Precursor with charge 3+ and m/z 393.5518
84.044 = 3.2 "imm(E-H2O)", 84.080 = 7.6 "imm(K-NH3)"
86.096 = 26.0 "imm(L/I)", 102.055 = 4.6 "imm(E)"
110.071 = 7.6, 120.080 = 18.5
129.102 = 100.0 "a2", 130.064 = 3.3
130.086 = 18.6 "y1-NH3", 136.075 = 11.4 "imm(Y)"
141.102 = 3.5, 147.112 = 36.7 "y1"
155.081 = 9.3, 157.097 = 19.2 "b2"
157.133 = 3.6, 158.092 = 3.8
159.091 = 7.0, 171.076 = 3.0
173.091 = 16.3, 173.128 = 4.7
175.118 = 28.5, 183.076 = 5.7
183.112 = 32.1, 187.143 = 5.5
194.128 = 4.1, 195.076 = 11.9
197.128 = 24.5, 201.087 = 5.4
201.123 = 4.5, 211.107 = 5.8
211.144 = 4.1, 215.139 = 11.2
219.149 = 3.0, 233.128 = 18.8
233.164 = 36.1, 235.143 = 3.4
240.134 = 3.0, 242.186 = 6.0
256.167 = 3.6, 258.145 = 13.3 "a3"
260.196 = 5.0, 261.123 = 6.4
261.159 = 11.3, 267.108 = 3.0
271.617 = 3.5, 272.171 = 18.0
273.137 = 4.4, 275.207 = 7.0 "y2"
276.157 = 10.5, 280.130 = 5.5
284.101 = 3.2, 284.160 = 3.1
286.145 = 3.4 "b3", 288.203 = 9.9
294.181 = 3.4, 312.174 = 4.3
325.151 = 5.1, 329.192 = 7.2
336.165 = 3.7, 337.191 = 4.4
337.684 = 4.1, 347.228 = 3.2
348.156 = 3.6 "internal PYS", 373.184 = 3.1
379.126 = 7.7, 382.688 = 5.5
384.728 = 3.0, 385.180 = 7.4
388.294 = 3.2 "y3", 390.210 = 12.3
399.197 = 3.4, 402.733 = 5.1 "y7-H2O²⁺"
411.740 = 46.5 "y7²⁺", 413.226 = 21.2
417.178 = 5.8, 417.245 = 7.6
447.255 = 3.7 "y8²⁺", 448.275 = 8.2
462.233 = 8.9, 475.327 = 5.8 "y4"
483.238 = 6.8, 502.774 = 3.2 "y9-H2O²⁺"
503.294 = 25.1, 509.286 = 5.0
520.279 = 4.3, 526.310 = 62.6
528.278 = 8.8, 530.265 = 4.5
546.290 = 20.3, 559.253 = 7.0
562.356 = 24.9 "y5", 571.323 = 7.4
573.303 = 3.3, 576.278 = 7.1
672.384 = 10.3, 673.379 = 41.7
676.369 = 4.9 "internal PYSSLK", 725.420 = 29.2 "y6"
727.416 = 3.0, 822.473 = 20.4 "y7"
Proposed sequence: GVEAPYSSLKK (prob. 99%)
Mods: none | Molecular formula: C53H87N13O17 | Calculated monoisotopic mass: 1177.6343 Da | Precursor error: -0.6 ppm | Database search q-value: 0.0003 | Neutral mass: 1177.634 Da | Order not shown by the fragments: G1-V2

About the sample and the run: Experimental condition: organism: Saccharomyces cerevisiae. The proteins underwent trypsin digestion. Fragmented by HCD.